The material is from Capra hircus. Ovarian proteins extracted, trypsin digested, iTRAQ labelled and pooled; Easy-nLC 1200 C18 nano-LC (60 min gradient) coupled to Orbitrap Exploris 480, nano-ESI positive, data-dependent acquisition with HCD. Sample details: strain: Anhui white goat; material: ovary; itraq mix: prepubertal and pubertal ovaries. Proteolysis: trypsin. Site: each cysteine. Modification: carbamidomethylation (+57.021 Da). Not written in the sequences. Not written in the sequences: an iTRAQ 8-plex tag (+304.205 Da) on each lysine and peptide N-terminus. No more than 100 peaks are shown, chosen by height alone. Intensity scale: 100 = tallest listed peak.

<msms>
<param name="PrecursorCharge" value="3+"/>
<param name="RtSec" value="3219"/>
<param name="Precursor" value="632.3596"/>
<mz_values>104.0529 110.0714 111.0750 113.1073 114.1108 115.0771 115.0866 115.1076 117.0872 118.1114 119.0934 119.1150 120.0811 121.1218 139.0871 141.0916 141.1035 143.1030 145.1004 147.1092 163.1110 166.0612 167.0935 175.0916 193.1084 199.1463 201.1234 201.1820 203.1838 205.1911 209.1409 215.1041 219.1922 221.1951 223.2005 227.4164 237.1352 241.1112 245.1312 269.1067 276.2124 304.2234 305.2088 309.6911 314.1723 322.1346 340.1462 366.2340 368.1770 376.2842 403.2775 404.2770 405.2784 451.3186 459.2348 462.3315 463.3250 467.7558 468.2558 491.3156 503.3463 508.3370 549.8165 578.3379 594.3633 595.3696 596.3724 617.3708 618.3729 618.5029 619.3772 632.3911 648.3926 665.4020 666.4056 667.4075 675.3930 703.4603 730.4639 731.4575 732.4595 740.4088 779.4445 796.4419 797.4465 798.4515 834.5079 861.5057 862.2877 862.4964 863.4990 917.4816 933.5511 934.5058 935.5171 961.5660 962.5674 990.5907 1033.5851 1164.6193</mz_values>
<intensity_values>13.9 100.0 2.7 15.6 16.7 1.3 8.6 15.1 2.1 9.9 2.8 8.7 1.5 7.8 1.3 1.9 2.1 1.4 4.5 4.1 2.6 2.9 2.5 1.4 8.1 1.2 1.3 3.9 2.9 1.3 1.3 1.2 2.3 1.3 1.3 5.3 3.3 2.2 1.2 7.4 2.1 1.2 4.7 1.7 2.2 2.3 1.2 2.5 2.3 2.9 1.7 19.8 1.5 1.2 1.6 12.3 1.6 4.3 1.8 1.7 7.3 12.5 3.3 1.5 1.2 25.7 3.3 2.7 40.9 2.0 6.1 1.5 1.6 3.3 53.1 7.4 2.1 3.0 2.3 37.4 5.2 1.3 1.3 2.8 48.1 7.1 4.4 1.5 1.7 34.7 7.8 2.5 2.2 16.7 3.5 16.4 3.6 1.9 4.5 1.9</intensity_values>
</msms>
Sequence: unassigned
Measured neutral mass: 1894.057 Da